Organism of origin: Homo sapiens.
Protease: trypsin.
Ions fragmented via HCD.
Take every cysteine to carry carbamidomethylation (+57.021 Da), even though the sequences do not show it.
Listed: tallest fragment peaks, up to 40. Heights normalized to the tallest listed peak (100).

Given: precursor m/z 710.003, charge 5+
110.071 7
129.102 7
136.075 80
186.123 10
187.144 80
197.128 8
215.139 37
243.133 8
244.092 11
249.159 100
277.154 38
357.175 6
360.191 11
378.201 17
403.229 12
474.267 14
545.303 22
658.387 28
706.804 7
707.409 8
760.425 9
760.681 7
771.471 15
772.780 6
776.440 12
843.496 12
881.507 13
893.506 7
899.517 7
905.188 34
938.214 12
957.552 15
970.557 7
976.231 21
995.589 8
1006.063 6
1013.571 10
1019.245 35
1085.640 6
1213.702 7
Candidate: YLTLENVADLVRPSPLTLHTVQKWLLAAGAQK
How sure: 0.99
Calculated mass: 3544.9770 Da
Intensity explained: 86%
From protein: Tripeptidyl-peptidase 1 (TPP1, O14773)
Position in protein: 79-110
Species: Homo sapiens
Observed mass: 3544.979 Da
Order not fixed by the main ion series: Y1-L2, D9-H19, T20-V21, G29-K32
Fragment ions: immonium H (110.071), y1-H2O (129.102), immonium Y (136.075), internal LT-CO (187.144), internal LT-H2O (197.128), internal LT (215.139), internal LE (243.133), internal EN (244.092), a2 (249.159), b2 (277.154), internal LEN (357.175), b3-H2O (360.191), b3 (378.201), y4 (403.229), y5 (474.267), y6 (545.303), y7 (658.387), y13^2 (707.409), y8 (771.471), y24^3 (881.507), y25^3 (905.188), y26^3 (938.214), y9 (957.552), y27^3 (976.231), y28^3 (1019.245), y10 (1085.640), y11 (1213.702)